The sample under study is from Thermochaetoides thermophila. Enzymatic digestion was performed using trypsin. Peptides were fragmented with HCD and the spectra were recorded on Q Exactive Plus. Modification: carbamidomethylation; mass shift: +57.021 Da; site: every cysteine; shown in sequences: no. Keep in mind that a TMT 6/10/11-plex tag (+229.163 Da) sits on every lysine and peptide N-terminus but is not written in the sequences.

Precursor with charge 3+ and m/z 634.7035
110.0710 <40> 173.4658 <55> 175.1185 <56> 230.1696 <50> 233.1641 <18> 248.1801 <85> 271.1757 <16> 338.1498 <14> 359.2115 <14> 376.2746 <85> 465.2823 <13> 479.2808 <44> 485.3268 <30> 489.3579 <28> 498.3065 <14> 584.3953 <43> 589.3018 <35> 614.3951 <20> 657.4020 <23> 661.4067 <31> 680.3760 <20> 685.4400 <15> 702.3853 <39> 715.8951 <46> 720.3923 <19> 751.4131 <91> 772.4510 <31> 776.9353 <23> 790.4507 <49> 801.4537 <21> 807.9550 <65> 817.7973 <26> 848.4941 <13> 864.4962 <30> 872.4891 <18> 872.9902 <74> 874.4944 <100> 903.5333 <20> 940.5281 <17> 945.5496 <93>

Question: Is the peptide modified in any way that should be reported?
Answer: None to report.

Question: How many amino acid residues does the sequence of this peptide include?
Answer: Residues: 15.

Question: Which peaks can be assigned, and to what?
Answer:
- y1 +R, 175.12
- y6, 614.40
- y7 +A, 685.44
- y8 +Y, 848.49
- y9 +P, 945.55
- y12^2 +LVR, 657.40
- y14^2 +TE, 772.45
- b1 +E, 359.21
- b3 +TE, 589.30
- b4 +L, 702.39
- b5 +V, 801.45
- b6^2 +R, 479.28
- b10^2, 680.38
- b11^2 +A, 715.90
- b12^2 +A, 751.41
- b13^2 +I, 807.96
- b14^2 +L, 864.50
- y2-17, 271.18
- b6-17, 940.53
- whole tag, 230.17

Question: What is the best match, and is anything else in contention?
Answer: ETELVRPYAAAAILR (very high)

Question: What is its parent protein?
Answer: phenylalanine--tRNA ligase (CTHT_0024970, G0S5P2, Chaetomium thermophilum), residues 104 to 118.

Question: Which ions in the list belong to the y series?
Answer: y1, y6, y7, y8, y9, y12 and y14.